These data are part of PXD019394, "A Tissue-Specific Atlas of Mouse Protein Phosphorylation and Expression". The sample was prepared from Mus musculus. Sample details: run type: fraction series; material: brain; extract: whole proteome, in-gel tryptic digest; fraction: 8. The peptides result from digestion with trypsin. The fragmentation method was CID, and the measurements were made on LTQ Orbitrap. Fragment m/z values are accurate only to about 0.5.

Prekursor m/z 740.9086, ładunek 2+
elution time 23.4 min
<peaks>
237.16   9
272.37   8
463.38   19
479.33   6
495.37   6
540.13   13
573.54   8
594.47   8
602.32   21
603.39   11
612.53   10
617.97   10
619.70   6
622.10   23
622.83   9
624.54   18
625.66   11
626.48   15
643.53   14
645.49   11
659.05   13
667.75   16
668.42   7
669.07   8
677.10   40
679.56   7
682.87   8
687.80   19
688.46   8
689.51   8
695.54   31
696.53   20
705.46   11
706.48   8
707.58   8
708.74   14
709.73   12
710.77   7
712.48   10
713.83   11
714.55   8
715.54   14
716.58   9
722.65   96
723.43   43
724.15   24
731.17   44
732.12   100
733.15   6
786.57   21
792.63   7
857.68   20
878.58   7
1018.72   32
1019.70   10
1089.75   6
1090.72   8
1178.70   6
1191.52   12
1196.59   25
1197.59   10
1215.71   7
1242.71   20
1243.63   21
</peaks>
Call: KRPLEAPPEAGSTK
Est. probability: 99%
PTMs: none | Matched intensity: 31% | Neutral mass: 1479.803 Da
Peak labels:
ion	m/z
y5	463.38
b4	495.37
b5	624.54
y13^2+	677.10
b6	695.54
prec-H2O^2+	732.12
y8	786.57
b7	792.63
y9	857.68
b9	1018.72
b9 13C	1019.70
b10	1089.75
y12-H2O	1178.70
b12-H2O	1215.71